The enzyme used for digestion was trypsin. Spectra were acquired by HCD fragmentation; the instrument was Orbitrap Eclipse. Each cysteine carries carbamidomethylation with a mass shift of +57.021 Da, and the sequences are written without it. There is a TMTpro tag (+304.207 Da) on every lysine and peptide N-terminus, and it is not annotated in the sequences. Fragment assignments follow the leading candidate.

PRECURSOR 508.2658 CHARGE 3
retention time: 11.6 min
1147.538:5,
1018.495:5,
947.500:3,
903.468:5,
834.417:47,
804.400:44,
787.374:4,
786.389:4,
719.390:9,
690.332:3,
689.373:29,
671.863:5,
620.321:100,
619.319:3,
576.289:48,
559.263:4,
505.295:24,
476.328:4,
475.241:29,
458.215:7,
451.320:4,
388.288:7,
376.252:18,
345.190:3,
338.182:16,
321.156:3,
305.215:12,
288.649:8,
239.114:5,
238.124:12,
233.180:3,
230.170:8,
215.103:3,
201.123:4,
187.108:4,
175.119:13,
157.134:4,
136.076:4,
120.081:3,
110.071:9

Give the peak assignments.
175.119 [y1 +R] | 338.182 [y2 +Y] | 475.241 [y3 +H] | 238.124 [y3(2+)] | 576.289 [y4 +T] | 288.649 [y4(2+)] | 689.373 [y5 +L] | 345.190 [y5(2+)] | 804.400 [y6 +D] | 903.468 [y7 +V] | 1018.495 [y8 +D] | 1147.538 [y9 +E] | 376.252 [b1 +A] | 505.295 [b2 +E] | 620.321 [b3 +D] | 719.390 [b4 +V] | 834.417 [b5 +D] | 947.500 [b6 +L] | 321.156 [y2-17] | 458.215 [y3-17] | 559.263 [y4-17] | 786.389 [y6-18] | 787.374 [y6-17] | 187.108 [internal DV-28] | 215.103 [internal DV] | 239.114 [internal TH] | 110.071 [imm H] | 136.076 [imm Y] | 305.215 [cleaved tag]

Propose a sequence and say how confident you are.
AEDVDLTHYR [0.99]

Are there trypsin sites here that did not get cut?
No.

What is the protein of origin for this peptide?
Protein phosphatase 1 regulatory subunit 7 (Ppp1r7, Q3UM45), residues 79 to 88.

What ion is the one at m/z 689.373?
What appears at m/z 689.373 is y5, namely the last 5 residues (LTHYR), charge 1+.

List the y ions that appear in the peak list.
y1, y2, y3, y4, y5, y6, y7, y8 and y9.